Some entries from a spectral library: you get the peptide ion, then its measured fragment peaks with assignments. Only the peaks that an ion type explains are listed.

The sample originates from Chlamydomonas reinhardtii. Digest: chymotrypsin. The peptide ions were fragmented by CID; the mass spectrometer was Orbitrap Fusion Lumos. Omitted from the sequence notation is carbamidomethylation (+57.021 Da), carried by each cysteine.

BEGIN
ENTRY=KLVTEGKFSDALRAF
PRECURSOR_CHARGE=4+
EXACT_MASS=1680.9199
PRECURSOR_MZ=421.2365
166.09;6 "y1"
237.12;8 "y2"
253.66;19 "y4^2"
286.18;6 "b5^2"
289.18;18 "y5^2"
369.20;11 "b10^3"
392.88;36 "b11^3"
393.22;100 "y3"
482.61;6 "b13^3"
506.31;54 "y4"
553.30;87 "b10^2"
556.30;13 "y10^2"
579.81;23 "b11-H2O^2"
588.82;68 "b11^2"
620.82;5 "y11^2"
END
Assignment confidence: 99%

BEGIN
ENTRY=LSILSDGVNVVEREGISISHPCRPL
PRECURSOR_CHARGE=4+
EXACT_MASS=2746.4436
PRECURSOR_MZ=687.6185
296.20;14 "b3-H2O"
314.21;5 "b3"
399.30;7 "a4"
427.29;10 "b4"
496.31;3 "b5-H2O"
514.32;3 "b5"
533.78;3 "y9^2"
550.95;4 "y14^3"
583.97;3 "y15^3"
584.31;6 "y15^3 isotope"
590.32;3 "y10^2"
618.83;4 "y11^2"
629.35;3 "b6"
637.59;24 "y23^4"
637.84;25 "y23^4 isotope"
638.09;28 "y23^4 2nd isotope"
655.01;9 "y17^3"
707.04;16 "y19^3"
745.38;33 "y20^3"
774.39;100 "y21^3"
812.09;71 "y22^3"
849.78;37 "y23^3"
878.79;12 "y24^3"
973.49;3 "y17-NH3^2"
END
Assignment confidence: 99%